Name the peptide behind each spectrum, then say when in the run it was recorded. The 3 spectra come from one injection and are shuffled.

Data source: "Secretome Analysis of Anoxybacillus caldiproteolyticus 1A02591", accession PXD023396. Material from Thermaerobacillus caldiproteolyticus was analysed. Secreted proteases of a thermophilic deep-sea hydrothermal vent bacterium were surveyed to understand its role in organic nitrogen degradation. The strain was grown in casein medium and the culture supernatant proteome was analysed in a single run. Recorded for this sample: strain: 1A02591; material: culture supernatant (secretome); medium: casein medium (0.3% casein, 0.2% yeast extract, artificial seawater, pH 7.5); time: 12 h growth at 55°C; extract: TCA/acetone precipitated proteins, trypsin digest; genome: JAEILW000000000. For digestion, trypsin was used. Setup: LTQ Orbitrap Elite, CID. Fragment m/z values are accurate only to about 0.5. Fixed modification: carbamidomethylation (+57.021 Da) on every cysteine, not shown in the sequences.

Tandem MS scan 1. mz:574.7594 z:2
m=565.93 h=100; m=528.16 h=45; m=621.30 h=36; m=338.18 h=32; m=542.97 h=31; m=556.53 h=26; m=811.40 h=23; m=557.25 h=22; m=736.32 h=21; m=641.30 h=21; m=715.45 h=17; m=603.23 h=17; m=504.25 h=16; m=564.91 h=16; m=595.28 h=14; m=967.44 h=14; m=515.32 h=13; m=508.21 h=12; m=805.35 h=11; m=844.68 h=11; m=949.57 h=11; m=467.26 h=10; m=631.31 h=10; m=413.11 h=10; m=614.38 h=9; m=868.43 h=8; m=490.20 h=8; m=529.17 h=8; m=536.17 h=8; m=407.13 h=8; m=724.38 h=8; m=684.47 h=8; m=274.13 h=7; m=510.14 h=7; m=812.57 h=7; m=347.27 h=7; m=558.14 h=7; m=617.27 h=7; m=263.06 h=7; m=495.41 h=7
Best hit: VYSGTLDSGSY (0.99)
Peak identities:
mz,ion
565.93,precursor-H2O^2
528.16,y5
621.30,b6
736.32,b7
641.30,y6
603.23,b6-H2O
967.44,b10
508.21,b5
805.35,b8-H2O
413.11,y4
868.43,y9-H2O
490.20,b5-H2O
529.17,y5 isotope
407.13,b4
724.38,y7-H2O
510.14,y5-H2O
263.06,b2
Retention time: 58.6 min

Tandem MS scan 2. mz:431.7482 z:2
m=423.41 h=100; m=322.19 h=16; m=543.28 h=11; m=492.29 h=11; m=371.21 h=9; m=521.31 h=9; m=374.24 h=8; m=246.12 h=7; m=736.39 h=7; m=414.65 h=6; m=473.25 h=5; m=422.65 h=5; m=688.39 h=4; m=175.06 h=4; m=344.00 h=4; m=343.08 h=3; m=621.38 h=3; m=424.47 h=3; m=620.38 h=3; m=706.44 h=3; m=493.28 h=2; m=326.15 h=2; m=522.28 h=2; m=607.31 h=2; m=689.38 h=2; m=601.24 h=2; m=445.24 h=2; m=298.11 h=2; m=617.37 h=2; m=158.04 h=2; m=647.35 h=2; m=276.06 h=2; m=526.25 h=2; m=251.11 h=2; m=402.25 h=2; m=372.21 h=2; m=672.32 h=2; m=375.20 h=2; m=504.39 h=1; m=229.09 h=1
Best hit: RVDVFAR (0.98)
Peak identities:
mz,ion
492.29,y4
371.21,b3
246.12,y2
175.06,y1
706.44,y6
493.28,y4 isotope
607.31,y5
617.37,b5
158.04,y1-NH3
372.21,b3 isotope
Retention time: 37.3 min

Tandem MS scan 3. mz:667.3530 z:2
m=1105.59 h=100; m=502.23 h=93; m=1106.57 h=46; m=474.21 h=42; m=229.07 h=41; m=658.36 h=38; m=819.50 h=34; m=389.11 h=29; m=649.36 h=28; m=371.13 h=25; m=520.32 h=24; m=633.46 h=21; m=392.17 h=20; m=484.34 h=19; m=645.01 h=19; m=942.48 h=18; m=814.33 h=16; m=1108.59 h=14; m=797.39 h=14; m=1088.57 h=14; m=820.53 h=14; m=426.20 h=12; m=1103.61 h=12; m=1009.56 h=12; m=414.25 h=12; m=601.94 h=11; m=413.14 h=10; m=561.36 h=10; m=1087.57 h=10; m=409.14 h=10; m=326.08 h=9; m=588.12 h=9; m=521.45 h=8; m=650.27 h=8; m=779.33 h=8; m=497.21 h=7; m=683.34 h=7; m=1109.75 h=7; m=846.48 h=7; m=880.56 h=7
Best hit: TENGLGEIKYPL (0.99)
Peak identities:
mz,ion
1105.59,b10
502.23,y4-H2O
1106.57,b10 isotope
229.07,y2
658.36,precursor-H2O^2
819.50,y7
520.32,y4
633.46,y5
392.17,y3
942.48,b9
814.33,b8
797.39,b8-NH3
1088.57,b10-NH3
820.53,y7 isotope
1103.61,y10
601.94,b11^2
1087.57,b10-H2O
521.45,y4 isotope
497.21,b5-H2O
683.34,b7-H2O
Retention time: 83.5 min